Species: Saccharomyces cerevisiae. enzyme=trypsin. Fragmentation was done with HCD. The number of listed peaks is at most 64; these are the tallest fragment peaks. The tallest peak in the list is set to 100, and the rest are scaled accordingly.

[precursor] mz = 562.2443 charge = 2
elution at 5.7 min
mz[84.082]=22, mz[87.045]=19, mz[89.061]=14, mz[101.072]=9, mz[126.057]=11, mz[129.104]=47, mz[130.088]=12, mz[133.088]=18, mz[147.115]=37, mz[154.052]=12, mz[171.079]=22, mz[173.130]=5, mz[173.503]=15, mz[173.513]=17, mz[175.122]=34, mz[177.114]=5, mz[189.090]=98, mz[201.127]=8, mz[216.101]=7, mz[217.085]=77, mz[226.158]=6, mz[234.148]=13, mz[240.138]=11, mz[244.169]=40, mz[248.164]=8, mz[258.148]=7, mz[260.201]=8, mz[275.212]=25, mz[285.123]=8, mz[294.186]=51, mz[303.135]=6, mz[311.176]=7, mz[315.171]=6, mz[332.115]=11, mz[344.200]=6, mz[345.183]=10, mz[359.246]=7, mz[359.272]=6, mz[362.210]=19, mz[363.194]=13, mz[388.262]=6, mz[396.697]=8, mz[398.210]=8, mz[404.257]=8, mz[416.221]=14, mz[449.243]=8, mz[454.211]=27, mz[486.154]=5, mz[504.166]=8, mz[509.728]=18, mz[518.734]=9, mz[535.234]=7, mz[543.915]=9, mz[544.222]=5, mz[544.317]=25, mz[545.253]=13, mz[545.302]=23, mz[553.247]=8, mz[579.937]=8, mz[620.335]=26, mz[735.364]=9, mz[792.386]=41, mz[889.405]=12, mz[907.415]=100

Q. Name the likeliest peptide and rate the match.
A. SEDGDSEEKK
Reliability: 0.99

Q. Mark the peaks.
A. {"immonium K-NH3": 84.082, "y1-H2O": 129.104, "y1-NH3": 130.088, "y1": 147.115, "a2": 189.090, "b2": 217.085, "EK-H2O internal": 240.138, "EK internal": 258.148, "y2": 275.212, "b3": 332.115, "y7^2": 396.697, "y3": 404.257, "y8^2": 454.211, "b5-H2O": 486.154, "b5": 504.166, "y9-H2O^2": 509.728, "y9^2": 518.734, "precursor-H2O^2": 553.247, "y5": 620.335, "y6": 735.364, "y7": 792.386, "y8-H2O": 889.405, "y8": 907.415}